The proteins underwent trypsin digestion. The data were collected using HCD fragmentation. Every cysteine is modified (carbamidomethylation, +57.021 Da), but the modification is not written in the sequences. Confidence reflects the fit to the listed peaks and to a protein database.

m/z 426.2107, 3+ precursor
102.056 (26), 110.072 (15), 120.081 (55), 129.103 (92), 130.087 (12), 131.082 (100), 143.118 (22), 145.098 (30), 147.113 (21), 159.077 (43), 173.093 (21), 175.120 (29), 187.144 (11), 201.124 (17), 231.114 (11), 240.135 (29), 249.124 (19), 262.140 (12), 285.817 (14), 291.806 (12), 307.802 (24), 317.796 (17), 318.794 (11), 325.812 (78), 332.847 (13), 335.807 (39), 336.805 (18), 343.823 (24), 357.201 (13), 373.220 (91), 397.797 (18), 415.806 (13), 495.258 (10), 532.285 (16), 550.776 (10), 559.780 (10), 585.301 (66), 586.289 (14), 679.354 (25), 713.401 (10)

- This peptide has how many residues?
  The peptide has 11 residues.

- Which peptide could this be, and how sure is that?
  SAEFEKPDPTR
Reliability: firm, 99%

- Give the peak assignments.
  * 102.056 = immonium E
* 120.081 = immonium F
* 131.082 = a2
* 159.077 = b2
* 175.120 = y1
* 357.201 = y6(2+)
* 373.220 = y3
* 495.258 = y8(2+)
* 550.776 = y9-H2O(2+)
* 559.780 = y9(2+)
* 585.301 = y5
* 586.289 = y10-H2O(2+)
* 713.401 = y6

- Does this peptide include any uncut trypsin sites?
  No site was missed.

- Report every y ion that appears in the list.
  y1, y3, y5, y6, y8 and y9.

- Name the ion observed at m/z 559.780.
  The identity of the m/z 559.780 peak is y9(2+): the last 9 residues (EFEKPDPTR), charge 2+.